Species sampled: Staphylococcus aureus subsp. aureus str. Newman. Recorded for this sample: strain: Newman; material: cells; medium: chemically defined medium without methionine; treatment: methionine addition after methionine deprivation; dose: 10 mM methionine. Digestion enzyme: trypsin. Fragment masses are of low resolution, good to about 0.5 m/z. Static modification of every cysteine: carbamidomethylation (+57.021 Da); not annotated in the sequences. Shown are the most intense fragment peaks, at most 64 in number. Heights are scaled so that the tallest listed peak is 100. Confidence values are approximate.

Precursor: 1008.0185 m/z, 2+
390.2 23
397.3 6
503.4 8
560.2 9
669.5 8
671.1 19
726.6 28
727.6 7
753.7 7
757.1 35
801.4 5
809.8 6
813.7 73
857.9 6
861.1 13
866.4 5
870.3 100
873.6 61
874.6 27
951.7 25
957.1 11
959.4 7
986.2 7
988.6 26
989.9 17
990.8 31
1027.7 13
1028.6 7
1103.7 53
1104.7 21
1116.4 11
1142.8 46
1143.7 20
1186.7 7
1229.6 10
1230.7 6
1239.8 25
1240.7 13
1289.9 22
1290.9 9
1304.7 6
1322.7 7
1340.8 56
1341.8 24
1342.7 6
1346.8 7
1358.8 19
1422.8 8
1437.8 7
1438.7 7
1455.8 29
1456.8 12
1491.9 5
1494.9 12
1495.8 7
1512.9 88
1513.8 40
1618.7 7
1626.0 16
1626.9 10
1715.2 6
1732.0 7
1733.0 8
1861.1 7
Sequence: LYLIGDTK(+8)DDFGGSQLEK(+8) - very strong
Formula: C77[13C]12H139N17[15N]4O31; Mass error: -0.3 ppm; Intensity explained: 82%; Backbone bonds with an ion: 15 of 17; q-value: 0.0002; Species: Staphylococcus aureus; Observed mass: 2014.022 Da; Residues the ladder does not order: G13-Q15
Interpreted peaks:
y3 397.3
y6 669.5
y7 726.6
y8 873.6
y9 988.6
y10 1103.7
y11 1239.8
y12 1340.8
y12++ 671.1
y13 1455.8
y14 1512.9
y14++ 757.1
y15 1626.0
y15++ 813.7
y16++ 870.3
y17++ 951.7
b3 390.2
b4 503.4
b9 1027.7
b10 1142.8
b11 1289.9
b12 1346.8
b16 1732.0
b17 1861.1
y12-H2O 1322.7
y13-H2O 1437.8
y14-H2O 1494.9
y16-H2O++ 861.1
y7 iso1 727.6
y8 iso1 874.6
b9 iso1 1028.6
y10 iso1 1104.7
b10 iso1 1143.7
y11 iso1 1240.7
b11 iso1 1290.9
y12 iso1 1341.8
y13 iso1 1456.8
y14 iso1 1513.8
y15 iso1 1626.9
b16 iso1 1733.0